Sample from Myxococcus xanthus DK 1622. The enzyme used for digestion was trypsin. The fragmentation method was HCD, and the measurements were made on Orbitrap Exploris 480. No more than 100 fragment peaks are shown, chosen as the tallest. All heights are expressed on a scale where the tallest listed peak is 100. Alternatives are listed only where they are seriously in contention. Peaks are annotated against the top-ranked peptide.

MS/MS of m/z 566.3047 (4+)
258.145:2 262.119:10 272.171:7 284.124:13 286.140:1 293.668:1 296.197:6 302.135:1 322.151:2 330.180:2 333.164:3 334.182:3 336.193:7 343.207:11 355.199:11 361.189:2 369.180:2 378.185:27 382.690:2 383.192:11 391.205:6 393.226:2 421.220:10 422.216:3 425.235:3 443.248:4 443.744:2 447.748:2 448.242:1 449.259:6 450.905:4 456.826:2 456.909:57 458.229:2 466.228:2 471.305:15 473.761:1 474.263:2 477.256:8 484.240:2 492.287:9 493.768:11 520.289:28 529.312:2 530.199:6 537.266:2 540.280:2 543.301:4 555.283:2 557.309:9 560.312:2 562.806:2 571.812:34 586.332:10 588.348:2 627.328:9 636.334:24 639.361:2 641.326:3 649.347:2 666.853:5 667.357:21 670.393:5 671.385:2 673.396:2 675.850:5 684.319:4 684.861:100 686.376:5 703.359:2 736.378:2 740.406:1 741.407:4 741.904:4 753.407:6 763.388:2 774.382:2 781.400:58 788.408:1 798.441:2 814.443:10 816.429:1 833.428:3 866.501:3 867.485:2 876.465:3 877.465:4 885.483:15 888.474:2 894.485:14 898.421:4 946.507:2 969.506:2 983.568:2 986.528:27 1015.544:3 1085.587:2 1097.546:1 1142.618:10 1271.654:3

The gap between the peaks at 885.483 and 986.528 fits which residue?
gap=101.045; residue=threonine (T); residue mass=101.048

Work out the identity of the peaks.
272.17 [y2 +PR], 343.21 [y3 +A], 471.31 [y4 +K], 586.33 [y5 +D], 293.67 [y5^2], 814.44 [y7 +EV], 885.48 [y8 +A], 443.25 [y8^2], 986.53 [y9 +T], 493.77 [y9^2], 1085.59 [y10 +V], 543.30 [y10^2], 1142.62 [y11 +G], 571.81 [y11^2], 1271.65 [y12 +E], 636.33 [y12^2], 684.86 [y13^2 +P], 456.91 [y13^3], 741.41 [y14^2 +L], 322.15 [b3 +SHP], 421.22 [b4 +V], 520.29 [b5 +V], 667.36 [b6 +F], 334.18 [b6^2], 781.40 [b7 +N], 391.21 [b7^2], 894.49 [b8 +L], 447.75 [b8^2], 969.51 [y9-17], 562.81 [y11-18^2], 627.33 [y12-18^2], 675.85 [y13-18^2], 649.35 [b6-18], 763.39 [b7-18], 382.69 [b7-17^2], 877.47 [b8-17], 393.23 [a4], 639.36 [a6], 753.41 [a7], 258.15 [internal-GVT], 262.12 [internal-FN], 284.12 [internal-PEG], 286.14 [internal-EGV], 296.20 [internal-PVV], 302.14 [internal-TAE], 361.19 [internal-VFN], 383.19 [internal-PEGV], 484.24 [internal-PEGVT], 557.31 [internal-PVVFN], 670.39 [internal-PVVFNL], 741.90 [y14^2+i]

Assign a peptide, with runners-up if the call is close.
SHPVVFNLPEGVTAEVDKAPR
Confidence: 99%

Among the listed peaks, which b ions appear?
b3, b4, b5, b6, b7 and b8.